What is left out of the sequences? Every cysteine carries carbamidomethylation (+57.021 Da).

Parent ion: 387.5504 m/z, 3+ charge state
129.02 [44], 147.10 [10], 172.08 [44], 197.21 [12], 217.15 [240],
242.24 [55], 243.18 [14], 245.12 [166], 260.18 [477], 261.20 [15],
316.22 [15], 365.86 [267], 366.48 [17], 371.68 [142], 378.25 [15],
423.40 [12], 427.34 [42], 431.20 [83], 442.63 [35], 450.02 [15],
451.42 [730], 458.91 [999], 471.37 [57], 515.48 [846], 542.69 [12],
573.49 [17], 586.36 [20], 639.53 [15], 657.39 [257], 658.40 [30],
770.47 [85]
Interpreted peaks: y2 (260.18); y7 2+ (365.86); y9 2+ (458.91); y10 2+ (515.48); b2 (245.12); b4 (431.20); b9 2+ (451.42); y1-H2O (129.02); y2-H2O (242.24); a2 (217.15)
Candidate: MLADAGVKDLK
Chance of being right: 0.99
Elemental formula: C50H89N13O16S | Mass error: +2.0 ppm | Matched intensity: 82% | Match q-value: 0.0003 | Observed mass: 1159.629 Da | Residues whose order the peaks leave open: A3-D4, A5-D9, L10-K11

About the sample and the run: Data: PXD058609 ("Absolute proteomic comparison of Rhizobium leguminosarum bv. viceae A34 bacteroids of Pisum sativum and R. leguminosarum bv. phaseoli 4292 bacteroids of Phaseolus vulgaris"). Bacteroids purified from nodules, proteins acetone-precipitated, reduced, alkylated, digested with trypsin/Lys-C, spiked with Hi3 Phos B standard; nanoACQUITY UPLC 100 min gradient, LTQ-Orbitrap. Sample details: material: root nodule bacteroids. Peptides were generated by digestion with trypsin. Instrument and fragmentation method: LTQ Orbitrap, CID. The fragment scans are low resolution (about ±0.5 m/z).